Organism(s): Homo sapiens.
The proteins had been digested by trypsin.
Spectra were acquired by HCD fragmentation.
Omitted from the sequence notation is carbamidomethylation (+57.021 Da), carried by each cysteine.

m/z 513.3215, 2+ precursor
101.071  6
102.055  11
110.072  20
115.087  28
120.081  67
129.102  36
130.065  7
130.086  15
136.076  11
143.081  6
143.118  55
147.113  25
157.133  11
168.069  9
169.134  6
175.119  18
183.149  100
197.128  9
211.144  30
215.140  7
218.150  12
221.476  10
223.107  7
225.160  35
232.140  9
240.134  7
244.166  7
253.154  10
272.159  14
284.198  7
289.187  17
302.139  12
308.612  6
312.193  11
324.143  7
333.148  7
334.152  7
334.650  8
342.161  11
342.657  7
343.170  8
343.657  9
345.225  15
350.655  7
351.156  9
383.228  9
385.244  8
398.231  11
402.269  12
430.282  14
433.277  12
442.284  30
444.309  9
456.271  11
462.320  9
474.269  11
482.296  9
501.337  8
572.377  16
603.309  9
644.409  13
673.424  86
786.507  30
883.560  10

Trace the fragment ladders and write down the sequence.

The uncharged mass of the precursor at m/z 513.3215 (2+) is 1024.628 Da.

From a start of water plus a proton (19.018), the y ions read from the C-terminal end:
y1 147.113: +128.095 = K
y2 218.150: +71.037 = A
y3 289.187: +71.037 = A
y4 402.269: +113.082 = L/I
y5 501.337: +99.068 = V
y6 572.377: +71.040 = A
y7 673.424: +101.047 = T
y8 786.507: +113.083 = L/I
y9 883.560: +97.053 = P
Interval from the last y ion to the full peptide (MH+): 142.08 = maybe A + A

Take a proton (1.007) as the start and read the b series from the N-terminus:
b 143.081: +142.074 = maybe A + A
b 240.134: +97.053 = P

Combined: [142.074]PLTAVLAAK. These steps give only the mass of each gap. Leu and Ile weigh the same, so both are written L.

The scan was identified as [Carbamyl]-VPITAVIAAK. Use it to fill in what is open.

[Carbamyl]-V weighs 142.074, for the gap of 142.074.
Peptide mass: 1024.628 Da (calculated).

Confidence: almost certain, 99%
Ions assigned:
a1: 115.09
y1-H2O: 129.10
y1-NH3: 130.09
b1: 143.08
y1: 147.11
y2: 218.15
b2: 240.13
y3-NH3: 272.16
int(AVI): 284.20
y3: 289.19
int(PIT): 312.19
int(PITA): 383.23
y4-NH3: 385.24
y4: 402.27
y9-H2O++: 433.28
y9++: 442.28
int(PITAV): 482.30
y5: 501.34
y6: 572.38
y7: 673.42
y8: 786.51
y9: 883.56